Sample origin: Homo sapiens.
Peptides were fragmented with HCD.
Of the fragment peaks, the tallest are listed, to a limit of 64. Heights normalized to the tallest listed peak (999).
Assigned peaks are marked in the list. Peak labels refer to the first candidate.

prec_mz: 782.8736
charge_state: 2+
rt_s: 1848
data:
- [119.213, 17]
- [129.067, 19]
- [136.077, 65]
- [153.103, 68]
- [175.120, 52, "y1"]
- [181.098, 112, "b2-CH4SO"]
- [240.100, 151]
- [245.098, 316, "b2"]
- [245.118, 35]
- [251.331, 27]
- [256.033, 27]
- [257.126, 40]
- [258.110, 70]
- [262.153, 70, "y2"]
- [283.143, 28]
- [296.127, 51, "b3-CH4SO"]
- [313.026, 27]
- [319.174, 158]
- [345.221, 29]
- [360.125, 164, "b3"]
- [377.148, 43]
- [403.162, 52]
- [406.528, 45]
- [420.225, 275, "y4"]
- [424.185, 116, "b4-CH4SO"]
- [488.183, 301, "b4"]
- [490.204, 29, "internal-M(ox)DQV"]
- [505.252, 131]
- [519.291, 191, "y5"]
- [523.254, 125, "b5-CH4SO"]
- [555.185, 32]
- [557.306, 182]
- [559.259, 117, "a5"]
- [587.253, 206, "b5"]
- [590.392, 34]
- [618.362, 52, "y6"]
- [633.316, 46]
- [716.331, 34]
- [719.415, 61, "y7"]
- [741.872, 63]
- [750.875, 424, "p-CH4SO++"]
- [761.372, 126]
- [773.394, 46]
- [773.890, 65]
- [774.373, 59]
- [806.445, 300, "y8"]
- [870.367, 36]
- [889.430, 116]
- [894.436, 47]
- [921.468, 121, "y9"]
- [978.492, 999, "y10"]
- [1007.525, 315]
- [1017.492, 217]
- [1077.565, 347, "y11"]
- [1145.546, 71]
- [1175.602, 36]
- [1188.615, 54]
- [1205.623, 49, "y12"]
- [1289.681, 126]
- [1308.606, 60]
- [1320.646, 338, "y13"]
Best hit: PM(ox)DQVGDSTVVGTSR
Posterior probability: 0.99
Also possible: none found
Molecular formula: C62H105N19O26S
Protein match: Ribonuclease 3 (DROSHA, Q9NRR4)
Location: 426-440
Protein's organism: Homo sapiens
Neutral mass: 1563.733 Da